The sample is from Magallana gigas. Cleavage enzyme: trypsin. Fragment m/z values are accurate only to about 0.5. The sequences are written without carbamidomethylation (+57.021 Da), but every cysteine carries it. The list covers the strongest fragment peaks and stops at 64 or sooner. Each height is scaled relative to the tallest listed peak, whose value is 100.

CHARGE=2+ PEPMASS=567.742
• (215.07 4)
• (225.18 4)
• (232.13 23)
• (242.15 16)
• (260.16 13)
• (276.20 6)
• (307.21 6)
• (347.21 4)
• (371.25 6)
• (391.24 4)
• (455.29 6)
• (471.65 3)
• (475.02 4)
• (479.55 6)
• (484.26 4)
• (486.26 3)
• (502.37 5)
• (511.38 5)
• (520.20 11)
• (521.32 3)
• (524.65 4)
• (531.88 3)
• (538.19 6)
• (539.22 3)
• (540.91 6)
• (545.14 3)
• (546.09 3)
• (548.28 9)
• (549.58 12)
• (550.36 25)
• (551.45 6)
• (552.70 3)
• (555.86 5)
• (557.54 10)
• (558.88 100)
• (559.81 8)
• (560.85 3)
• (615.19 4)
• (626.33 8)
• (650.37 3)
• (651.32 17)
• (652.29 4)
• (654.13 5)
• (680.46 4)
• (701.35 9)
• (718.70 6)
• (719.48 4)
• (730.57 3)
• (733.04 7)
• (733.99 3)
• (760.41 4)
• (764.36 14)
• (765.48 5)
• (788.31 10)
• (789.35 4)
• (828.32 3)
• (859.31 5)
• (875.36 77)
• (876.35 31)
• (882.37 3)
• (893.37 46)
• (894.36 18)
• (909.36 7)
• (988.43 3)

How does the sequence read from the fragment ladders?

The precursor at m/z 567.742, charge 2+, has a neutral mass of 1133.469 Da.

Series: y; read from: C-terminus; start: water plus a proton (19.018):
y2 276.20: +257.18 = maybe A + W, or C(+57.02) + P, or E + K/Q, or R + T; order not shown
y3 391.24: +115.04 = D
y4 538.19: +146.95 = F
y5 701.35: +163.16 = Y
y6 788.31: +86.96 = S
y7 875.36: +87.05 = S
What is left from the last y ion to MH+: 259.12 = maybe C(+57.02) + V, or K/Q + M; order not shown

b series (read from the N-terminus; start 1.007, a proton):
b2 260.16: +259.15 = maybe C(+57.02) + V, or K/Q + M; order not shown
b3 347.21: +87.05 = S
b? 859.31: +512.10 = a gap, left open
b? 988.43: +129.12 = E
Delta mass, final b ion to full peptide (MH+ minus water): 128.04 = K/Q

So far the sequence reads [259.15]SSYFDE(K/Q), with masses in place of the unread parts.

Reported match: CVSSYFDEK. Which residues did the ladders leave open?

259.15 = C(cam)V (calculated 259.099)
The whole peptide comes to 1133.470 Da, against 1133.469 measured.

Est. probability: 0.99
Peaks accounted for: 232.13 (a2); 242.15 (b2-H2O); 260.16 (b2); 276.20 (y2); 347.21 (b3); 391.24 (y3); 520.20 (y4-H2O); 538.19 (y4); 558.88 (p-H2O++); 701.35 (y5); 788.31 (y6); 789.35 (y6 isotope); 859.31 (b7); 875.36 (y7); 876.35 (y7 isotope); 988.43 (b8)